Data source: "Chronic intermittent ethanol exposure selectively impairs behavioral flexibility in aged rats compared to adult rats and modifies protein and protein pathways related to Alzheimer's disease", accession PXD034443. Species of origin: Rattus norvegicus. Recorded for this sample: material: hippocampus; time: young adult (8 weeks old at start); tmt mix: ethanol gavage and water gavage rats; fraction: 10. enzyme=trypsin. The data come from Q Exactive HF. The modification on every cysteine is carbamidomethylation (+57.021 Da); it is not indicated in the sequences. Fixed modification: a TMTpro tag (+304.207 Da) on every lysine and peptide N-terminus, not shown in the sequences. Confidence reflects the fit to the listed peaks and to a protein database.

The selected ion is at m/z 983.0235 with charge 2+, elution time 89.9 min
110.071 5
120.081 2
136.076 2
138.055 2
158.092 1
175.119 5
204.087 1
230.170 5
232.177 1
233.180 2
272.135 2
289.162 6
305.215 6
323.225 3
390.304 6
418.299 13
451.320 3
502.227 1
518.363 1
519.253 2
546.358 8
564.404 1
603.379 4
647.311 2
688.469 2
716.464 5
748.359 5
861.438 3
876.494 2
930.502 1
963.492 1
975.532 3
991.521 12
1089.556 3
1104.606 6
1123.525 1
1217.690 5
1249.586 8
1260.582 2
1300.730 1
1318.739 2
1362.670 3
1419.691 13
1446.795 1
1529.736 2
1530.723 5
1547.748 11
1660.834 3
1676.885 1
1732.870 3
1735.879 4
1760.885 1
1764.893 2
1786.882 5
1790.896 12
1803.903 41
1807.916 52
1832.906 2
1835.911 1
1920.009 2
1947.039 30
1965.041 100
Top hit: LQGLCDLLTQTENR
Estimated confidence: 99%
Other possibilities: none found
Modifications: only the fixed ones; Molecular formula: C76[13C]7H142N22[15N]2O28S; Theoretical neutral mass: 1964.0322 Da; Precursor error: +0.1 ppm; Matched intensity: 56%; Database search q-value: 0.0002; Taxon: Rattus norvegicus; Precursor neutral mass: 1964.032 Da; Order not fixed by the main ion series: T11-E12
Peak identities: y1-NH3+ (158.092); y1+ (175.119); y2-NH3+ (272.135); y2+ (289.162); tag ion (305.215); a1+ (390.304); b1+ (418.299); y4-NH3+ (502.227); a2+ (518.363); y4+ (519.253); b2+ (546.358); b3+ (603.379); y5+ (647.311); a4+ (688.469); b4+ (716.464); y6+ (748.359); y7+ (861.438); b5+ (876.494); b6+ (991.521); y9+ (1089.556); b7+ (1104.606); b8+ (1217.690); y10+ (1249.586); b9-H2O+ (1300.730); b9+ (1318.739); y11+ (1362.670); y12+ (1419.691); b10+ (1446.795); y13-H2O+ (1529.736); y13-NH3+ (1530.723); y13+ (1547.748); b12+ (1676.885); prec+ (1965.041)